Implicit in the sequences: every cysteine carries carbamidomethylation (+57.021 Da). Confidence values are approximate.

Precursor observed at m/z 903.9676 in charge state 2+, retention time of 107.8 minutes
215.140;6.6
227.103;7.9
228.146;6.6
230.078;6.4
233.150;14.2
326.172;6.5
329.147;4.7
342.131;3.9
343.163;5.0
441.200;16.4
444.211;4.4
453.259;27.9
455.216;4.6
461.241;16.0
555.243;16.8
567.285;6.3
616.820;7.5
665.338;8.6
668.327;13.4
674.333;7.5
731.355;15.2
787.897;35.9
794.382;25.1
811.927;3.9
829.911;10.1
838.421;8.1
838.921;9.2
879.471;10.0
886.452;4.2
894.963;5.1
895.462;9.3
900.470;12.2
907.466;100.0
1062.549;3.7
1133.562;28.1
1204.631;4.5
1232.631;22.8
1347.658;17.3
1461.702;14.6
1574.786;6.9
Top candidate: RAPQPDELPEVDNLTL
Assignment confidence: very high, 99%
Formula: C78H127N21O28; Calculated monoisotopic mass: 1805.9159 Da; Precursor mass error: +2.6 ppm; Intensity explained: 95%; Cleavages seen: 11 of 15; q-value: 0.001; Source protein: Monocyte differentiation antigen CD14 (CD14, P08571); Taxon: Homo sapiens; Measured neutral mass: 1805.921 Da
Ions assigned:
215.140;6.6 [y2-H2O]
227.103;7.9 [int PE]
228.146;6.6 [b2]
230.078;6.4 [int DN]
233.150;14.2 [y2]
326.172;6.5 [int PEV]
329.147;4.7 [int VDN]
342.131;3.9 [int PDE]
343.163;5.0 [int DNL]
441.200;16.4 [int PEVD]
444.211;4.4 [int DNLT]
453.259;27.9 [b4]
455.216;4.6 [int PDEL]
461.241;16.0 [?]
555.243;16.8 [int PEVDN]
567.285;6.3 [b10++]
616.820;7.5 [b11++]
665.338;8.6 [b6]
668.327;13.4 [int PEVDNL]
674.333;7.5 [b12++]
731.355;15.2 [b13++]
787.897;35.9 [b14++]
794.382;25.1 [b7]
811.927;3.9 [?]
829.911;10.1 [b15-NH3++]
838.421;8.1 [b15++]
838.921;9.2 [b15++ M+1]
879.471;10.0 [a8]
886.452;4.2 [?]
894.963;5.1 [precursor-H2O++]
895.462;9.3 [precursor-NH3++]
900.470;12.2 [y8]
907.466;100.0 [b8]
1062.549;3.7 [?]
1133.562;28.1 [b10]
1204.631;4.5 [a11]
1232.631;22.8 [b11]
1347.658;17.3 [b12]
1461.702;14.6 [b13]
1574.786;6.9 [b14]

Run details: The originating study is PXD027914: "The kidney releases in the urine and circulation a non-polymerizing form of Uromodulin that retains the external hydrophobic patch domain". The biological source of the sample is Homo sapiens. Digestion: chymotrypsin. The fragments were produced by HCD.